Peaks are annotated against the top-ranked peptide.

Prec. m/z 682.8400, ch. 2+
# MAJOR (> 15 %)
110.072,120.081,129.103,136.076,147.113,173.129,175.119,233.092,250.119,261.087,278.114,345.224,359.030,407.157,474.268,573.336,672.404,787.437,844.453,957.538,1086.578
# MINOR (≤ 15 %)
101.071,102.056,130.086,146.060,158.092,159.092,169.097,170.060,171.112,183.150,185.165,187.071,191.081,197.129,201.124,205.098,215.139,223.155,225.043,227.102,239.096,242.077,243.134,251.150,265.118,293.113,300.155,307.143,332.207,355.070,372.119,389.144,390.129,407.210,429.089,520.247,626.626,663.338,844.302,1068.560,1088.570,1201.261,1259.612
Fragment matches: {"175.119": "y1", "345.224": "y3", "474.268": "y4", "573.336": "y5", "672.404": "y6", "787.437": "y7", "844.453": "y8", "957.538": "y9", "1086.578": "y10", "278.114": "b2", "407.157": "b3", "158.092": "y1-NH3", "1068.560": "y10-H2O", "261.087": "b2-NH3", "389.144": "b3-H2O", "390.129": "b3-NH3", "250.119": "a2", "171.112": "internal LG", "215.139": "internal EL-CO", "243.134": "internal EL", "265.118": "internal YE-CO", "293.113": "internal YE", "300.155": "internal ELG", "102.056": "immonium E", "136.076": "immonium Y"}
Call: NYELGDVVEAVR picked at isotope +1 (prob. 90%)
Molecular formula: C59H94N16O21 | Theoretical neutral mass: 1362.6779 Da | Bonds covered: 9 of 11 | Neutral mass: 1363.665 Da (M+1 peak) | Residues whose order the peaks leave open: N1-Y2, A10-V11

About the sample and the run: Sampled organism(s): Homo sapiens. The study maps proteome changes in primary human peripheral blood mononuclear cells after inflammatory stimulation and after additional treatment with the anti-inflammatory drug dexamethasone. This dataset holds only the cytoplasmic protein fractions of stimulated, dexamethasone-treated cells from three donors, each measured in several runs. Sample conditions: material: peripheral blood mononuclear cells; treatment: inflammatory stimulation plus dexamethasone; extract: cytoplasmic proteins. Proteins were cut into peptides with trypsin. Fragmentation = HCD.